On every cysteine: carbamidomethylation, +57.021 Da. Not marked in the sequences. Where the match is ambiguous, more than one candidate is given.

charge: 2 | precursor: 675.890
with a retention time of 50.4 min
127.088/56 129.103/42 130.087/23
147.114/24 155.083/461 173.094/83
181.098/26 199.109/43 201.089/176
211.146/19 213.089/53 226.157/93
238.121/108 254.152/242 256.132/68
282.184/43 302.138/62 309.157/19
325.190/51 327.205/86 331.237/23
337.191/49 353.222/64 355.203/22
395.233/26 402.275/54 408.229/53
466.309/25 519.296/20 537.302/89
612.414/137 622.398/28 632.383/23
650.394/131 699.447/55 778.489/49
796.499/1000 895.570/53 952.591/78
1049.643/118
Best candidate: AETPGVPSPIAALK
ID confidence: almost certain, 99%
Mods: none; Theoretical neutral mass: 1349.7555 Da; Explained intensity: 82%; Bonds covered: 10 of 13; Source protein: Interferon regulatory factor 2-binding protein 1 (IRF2BP1, Q8IU81); Precursor neutral mass: 1349.765 Da
Fragment ions:
147.114,y1
331.237,y3
402.275,y4
612.414,y6
699.447,y7
796.499,y8
895.570,y9
952.591,y10
1049.643,y11
201.089,b2
302.138,b3
129.103,y1-18
130.087,y1-17
778.489,y8-18
173.094,a2
127.088,internal PG-28
155.083,internal PG
181.098,internal TP-18
199.109,internal TP
211.146,internal PI
238.121,internal TPG-18
254.152,internal PGV
256.132,internal TPG
282.184,internal PIA
353.222,internal PIAA
355.203,internal TPGV
395.233,internal PSPI
466.309,internal PIAAL

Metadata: The sample was taken from Homo sapiens. Fragmentation | HCD.